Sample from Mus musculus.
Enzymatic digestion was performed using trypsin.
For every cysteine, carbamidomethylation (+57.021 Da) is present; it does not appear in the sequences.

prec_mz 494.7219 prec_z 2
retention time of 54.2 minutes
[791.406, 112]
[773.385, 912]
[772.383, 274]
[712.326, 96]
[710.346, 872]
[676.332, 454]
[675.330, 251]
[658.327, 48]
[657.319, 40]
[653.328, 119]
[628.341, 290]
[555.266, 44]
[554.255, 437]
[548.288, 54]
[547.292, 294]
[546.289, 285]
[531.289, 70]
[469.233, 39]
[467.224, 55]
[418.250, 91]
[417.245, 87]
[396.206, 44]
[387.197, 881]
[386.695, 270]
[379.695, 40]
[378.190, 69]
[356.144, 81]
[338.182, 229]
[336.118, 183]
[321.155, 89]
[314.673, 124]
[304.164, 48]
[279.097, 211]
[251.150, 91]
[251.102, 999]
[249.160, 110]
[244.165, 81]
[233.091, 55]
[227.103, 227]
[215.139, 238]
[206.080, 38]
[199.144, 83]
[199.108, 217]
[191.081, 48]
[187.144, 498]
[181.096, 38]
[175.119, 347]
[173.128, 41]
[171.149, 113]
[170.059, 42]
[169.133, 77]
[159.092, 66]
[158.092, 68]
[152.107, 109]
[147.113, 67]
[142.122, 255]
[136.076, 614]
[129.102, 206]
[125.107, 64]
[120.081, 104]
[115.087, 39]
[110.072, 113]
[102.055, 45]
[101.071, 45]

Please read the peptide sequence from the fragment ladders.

The precursor has m/z 494.7219 and charge 2+, which gives a neutral mass of 987.429 Da.

y series, read from the C-terminus, starting from water plus a proton (19.018):
y1 175.119: +156.101 = R
y2 338.182: +163.063 = Y
y3 467.224: +129.042 = E
y4 554.255: +87.031 = S
y5 653.328: +99.073 = V
y6 710.346: +57.018 = G
What is left from the last y ion to MH+: 278.09 = possibly D + Y, or F + M, or M + M(+15.99)

b ladder, starting at 1.007 for a proton, read from the N-terminus:
b2 279.097: +278.090 = possibly D + Y, or F + M, or M + M(+15.99)
b3 336.118: +57.021 = G

Putting the steps together: <278.090>GVSEYR. This is not a full sequence.

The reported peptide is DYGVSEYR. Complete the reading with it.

- DY: calculated 278.090, observed 278.090
Its calculated mass is 987.430 Da, and the precursor gives 987.429.

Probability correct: 0.99
Explained peaks: 102.055 [immonium E]; 136.076 [immonium Y]; 158.092 [y1-NH3]; 175.119 [y1]; 251.102 [a2]; 279.097 [b2]; 321.155 [y2-NH3]; 336.118 [b3]; 338.182 [y2]; 467.224 [y3]; 554.255 [y4]; 653.328 [y5]; 710.346 [y6]
Probably co-isolated: LTPEEIER, charge 2, m/z 493.76; its peaks: 215.139 [b2]; 304.164 [y2]; 417.245 [y3]; 546.289 [y4]; 675.330 [y5]; 772.383 [y6]